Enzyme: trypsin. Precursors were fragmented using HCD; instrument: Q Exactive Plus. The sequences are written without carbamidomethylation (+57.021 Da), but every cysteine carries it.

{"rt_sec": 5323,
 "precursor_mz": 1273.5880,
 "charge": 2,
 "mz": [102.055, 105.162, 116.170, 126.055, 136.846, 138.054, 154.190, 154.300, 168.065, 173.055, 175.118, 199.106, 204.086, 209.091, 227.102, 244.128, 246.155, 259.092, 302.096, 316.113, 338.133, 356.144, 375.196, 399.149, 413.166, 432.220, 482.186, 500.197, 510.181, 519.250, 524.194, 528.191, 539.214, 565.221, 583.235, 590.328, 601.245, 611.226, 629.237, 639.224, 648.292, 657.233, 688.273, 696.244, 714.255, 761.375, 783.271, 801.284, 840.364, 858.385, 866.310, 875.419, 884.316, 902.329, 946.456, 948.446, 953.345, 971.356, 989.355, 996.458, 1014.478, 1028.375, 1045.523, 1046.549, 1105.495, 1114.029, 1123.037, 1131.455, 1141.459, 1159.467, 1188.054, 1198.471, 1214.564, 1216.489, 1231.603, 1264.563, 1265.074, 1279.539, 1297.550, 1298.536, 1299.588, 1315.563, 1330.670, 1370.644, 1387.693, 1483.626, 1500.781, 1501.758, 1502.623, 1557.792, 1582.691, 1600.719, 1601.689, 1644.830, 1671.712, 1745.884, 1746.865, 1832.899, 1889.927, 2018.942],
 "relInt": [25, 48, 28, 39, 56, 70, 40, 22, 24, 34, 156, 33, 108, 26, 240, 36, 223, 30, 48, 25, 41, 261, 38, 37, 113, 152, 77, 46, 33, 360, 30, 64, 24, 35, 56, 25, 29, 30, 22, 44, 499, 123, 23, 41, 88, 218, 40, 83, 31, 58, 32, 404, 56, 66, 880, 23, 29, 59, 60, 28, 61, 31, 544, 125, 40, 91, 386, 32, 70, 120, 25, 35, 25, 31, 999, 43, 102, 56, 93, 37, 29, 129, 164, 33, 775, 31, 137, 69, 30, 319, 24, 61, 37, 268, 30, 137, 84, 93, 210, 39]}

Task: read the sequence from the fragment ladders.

The precursor at m/z 1273.5880 with charge 2+ has a neutral mass of 2545.161 Da.

y series from the C-terminal end, starting value H2O + H+ (19.018):
y1 175.118: +156.100 = R
y2 246.155: +71.037 = A
y3 375.196: +129.041 = E
y4 432.220: +57.024 = G
y5 519.250: +87.030 = S
y6 648.292: +129.042 = E
y7 761.375: +113.083 = L/I
y8 875.419: +114.044 = N
y9 946.456: +71.037 = A
y10 1045.523: +99.067 = V
y11 1231.603: +186.080 = W
y12 1330.670: +99.067 = V
y13 1387.693: +57.023 = G
y14 1500.781: +113.088 = L/I
y15 1557.792: +57.011 = G
y16 1644.830: +87.038 = S
y17 1745.884: +101.054 = T
y18 1832.899: +87.015 = S
y19 1889.927: +57.028 = G
From the final y ion to the full peptide (MH+): 656.24 = an unassigned stretch

b ladder as read from the N-terminus, with a proton (1.007) as the base:
b2 173.055: +172.048 = perhaps D + G (order unknown)
b3 302.096: +129.041 = E
b4 399.149: +97.053 = P
b5 528.191: +129.042 = E
b6 657.233: +129.042 = E
b7 714.255: +57.022 = G
b8 801.284: +87.029 = S
b9 902.329: +101.045 = T
b10 989.355: +87.026 = S
b12 1159.467: +170.112 = perhaps A + V, or G + L/I (order unknown)
b13 1216.489: +57.022 = G
b14 1315.563: +99.074 = V
b16 1600.719: +285.156 = perhaps E + R, or V + W (order unknown)

That gives [172.048 Da]EPEEGSTSGLGVWVANLESGEAR; these steps do not settle the rest. Leu and Ile weigh the same, so both are written L.

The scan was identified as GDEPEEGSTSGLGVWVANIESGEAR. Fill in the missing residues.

GD accounts for the 172.048 gap (calc. 172.048).
Whole peptide: calculated 2545.157 Da, measured 2545.161.

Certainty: almost certain, 99%
Fragment ions: 102.06 immonium E | 173.06 b_2 | 175.12 y_1 | 199.11 internal-EP-CO | 209.09 internal-EP-H2O | 227.10 internal-EP | 246.16 y_2 | 259.09 internal-EE | 302.10 b_3 | 316.11 internal-EEG | 338.13 internal-EPE-H2O | 356.14 internal-EPE | 375.20 y_3 | 399.15 b_4 | 413.17 internal-PEEG | 432.22 y_4 | 500.20 a_5 | 510.18 b_5-H2O | 519.25 y_5 | 528.19 b_5 | 601.25 internal-PEEGST | 629.24 a_6 | 639.22 b_6-H2O | 648.29 y_6 | 657.23 b_6 | 696.24 b_7-H2O | 714.26 b_7 | 761.38 y_7 | 783.27 b_8-H2O | 801.28 b_8 | 858.39 y_8-NH3 | 875.42 y_8 | 884.32 b_9-H2O | 902.33 b_9 | 946.46 y_9 | 971.36 b_10-H2O | 989.36 b_10 | 1028.38 b_11-H2O | 1045.52 y_10 | 1114.03 y_22-H2O++ | 1123.04 y_22++ | 1141.46 b_12-H2O | 1159.47 b_12 | 1198.47 b_13-H2O | 1214.56 y_11-NH3 | 1216.49 b_13 | 1231.60 y_11 | 1264.56 parent-H2O++ | 1265.07 parent-NH3++ | 1297.55 b_14-H2O | 1315.56 b_14 | 1330.67 y_12 | 1387.69 y_13 | 1483.63 b_15-H2O | 1500.78 y_14 | 1557.79 y_15 | 1582.69 b_16-H2O | 1600.72 b_16 | 1644.83 y_16 | 1745.88 y_17 | 1832.90 y_18 | 1889.93 y_19